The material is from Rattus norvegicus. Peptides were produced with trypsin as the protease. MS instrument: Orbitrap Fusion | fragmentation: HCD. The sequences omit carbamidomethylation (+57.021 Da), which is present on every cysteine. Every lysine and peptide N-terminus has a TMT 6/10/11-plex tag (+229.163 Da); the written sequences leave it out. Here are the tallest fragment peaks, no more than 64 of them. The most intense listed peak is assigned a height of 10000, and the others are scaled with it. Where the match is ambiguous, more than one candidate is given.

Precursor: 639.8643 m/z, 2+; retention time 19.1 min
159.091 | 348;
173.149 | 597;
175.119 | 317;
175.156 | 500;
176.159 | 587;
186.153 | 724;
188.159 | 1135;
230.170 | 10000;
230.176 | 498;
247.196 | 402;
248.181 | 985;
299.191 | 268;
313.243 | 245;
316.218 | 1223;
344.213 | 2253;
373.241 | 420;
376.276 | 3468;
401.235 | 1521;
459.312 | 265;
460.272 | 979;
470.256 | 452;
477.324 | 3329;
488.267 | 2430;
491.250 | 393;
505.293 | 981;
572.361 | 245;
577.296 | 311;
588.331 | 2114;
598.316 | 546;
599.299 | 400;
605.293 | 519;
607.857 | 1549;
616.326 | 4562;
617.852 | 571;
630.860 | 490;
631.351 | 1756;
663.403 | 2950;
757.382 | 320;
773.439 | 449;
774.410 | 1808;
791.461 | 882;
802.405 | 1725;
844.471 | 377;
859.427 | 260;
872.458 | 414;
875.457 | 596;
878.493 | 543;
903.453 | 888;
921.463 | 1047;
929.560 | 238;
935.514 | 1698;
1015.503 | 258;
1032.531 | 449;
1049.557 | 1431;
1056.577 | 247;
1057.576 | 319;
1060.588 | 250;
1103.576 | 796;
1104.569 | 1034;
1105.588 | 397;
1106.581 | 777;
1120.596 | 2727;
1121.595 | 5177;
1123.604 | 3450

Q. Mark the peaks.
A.
* 159.09 = Imm-W
* 230.17 = whole tag
* 316.22 = a1
* 344.21 = b1
* 373.24 = a2
* 376.28 = y1
* 401.24 = b2
* 459.31 = y2-H2O
* 460.27 = a3
* 470.26 = b3-H2O
* 477.32 = y2
* 488.27 = b3
* 588.33 = a4
* 598.32 = b4-H2O
* 599.30 = b4-NH3
* 616.33 = b4
* 630.86 = prec-H2O(2+)
* 631.35 = prec-NH3(2+)
* 663.40 = y3
* 774.41 = a5
* 791.46 = y4
* 802.41 = b5
* 875.46 = a6
* 878.49 = y5
* 903.45 = b6
* 935.51 = y6

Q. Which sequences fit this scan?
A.
1. NGSQWTK (firm)